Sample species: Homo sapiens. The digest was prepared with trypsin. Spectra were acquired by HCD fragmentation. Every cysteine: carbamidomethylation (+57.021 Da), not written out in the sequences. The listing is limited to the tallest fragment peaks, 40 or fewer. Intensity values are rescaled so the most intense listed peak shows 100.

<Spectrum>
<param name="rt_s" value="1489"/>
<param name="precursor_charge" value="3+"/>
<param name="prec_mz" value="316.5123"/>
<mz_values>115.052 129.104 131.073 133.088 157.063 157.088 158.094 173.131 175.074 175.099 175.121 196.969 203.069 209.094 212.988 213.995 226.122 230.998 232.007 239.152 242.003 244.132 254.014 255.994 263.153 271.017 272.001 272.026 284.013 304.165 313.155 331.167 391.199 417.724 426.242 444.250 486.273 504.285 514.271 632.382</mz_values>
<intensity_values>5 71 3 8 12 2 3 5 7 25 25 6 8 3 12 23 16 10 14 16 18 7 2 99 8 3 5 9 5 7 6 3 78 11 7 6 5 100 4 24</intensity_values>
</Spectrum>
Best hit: LSDKLSER
Confidence: almost certain
Other candidates: -
PTMs: none
Calculated mass: 946.5084 Da
Matched intensity: 44%
Bond coverage: 6 of 7
Order taken from the database: S2-D3
Labelled peaks: y1-NH3 (158.094); a2 (173.131); internal SD-CO (175.074); y1 (175.121); internal SD (203.069); y4-NH3 2+ (244.132); y2 (304.165); internal SDK-H2O (313.155); internal SDK (331.167); y3 (391.199); y7 2+ (417.724); b4-H2O (426.242); b4 (444.250); y4-H2O (486.273); y4 (504.285); y5 (632.382)